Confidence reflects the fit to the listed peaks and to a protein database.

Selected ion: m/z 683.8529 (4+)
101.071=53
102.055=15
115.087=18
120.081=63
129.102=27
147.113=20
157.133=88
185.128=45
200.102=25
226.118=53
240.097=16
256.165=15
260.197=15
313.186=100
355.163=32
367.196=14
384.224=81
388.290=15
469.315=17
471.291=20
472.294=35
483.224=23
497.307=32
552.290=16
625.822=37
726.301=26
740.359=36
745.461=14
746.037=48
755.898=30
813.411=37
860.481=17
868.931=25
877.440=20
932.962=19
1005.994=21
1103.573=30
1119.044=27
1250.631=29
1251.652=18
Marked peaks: 147.11 = y1; 260.20 = y2; 388.29 = y3; 745.46 = y6; 860.48 = y7; 1103.57 = y9; 552.29 = y9^2+; 1250.63 = y10; 625.82 = y10^2+; 755.90 = y12^2+; 813.41 = y13^2+; 877.44 = y14^2+; 1005.99 = y16^2+; 746.04 = y18^3+; 185.13 = b2; 313.19 = b3; 384.22 = b4; 497.31 = b5; 129.10 = y1-H2O; 868.93 = y14-NH3^2+; 932.96 = y15-NH3^2+; 367.20 = b4-NH3; 157.13 = a2; 469.32 = a5; 200.10 = int. QA; 226.12 = int. PQ; 355.16 = int. PQE; 726.30 = int. PQEQQD; 101.07 = Q immonium; 102.06 = E immonium; 120.08 = F immonium
Suggested sequence: ALQALPQEQQDFLFNEDNKDKLK
P(correct): 99%
Calculated mass: 2731.3817 Da
Matched intensity: 84%
Bond coverage: 15 of 22
Protein: Stabilin-2 (Stab2, Q8R4U0)
Taxon: Mus musculus
Neutral mass: 2731.382 Da

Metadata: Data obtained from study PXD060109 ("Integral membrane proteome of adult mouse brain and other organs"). The sample under study is from Mus musculus. For digestion, trypsin was used.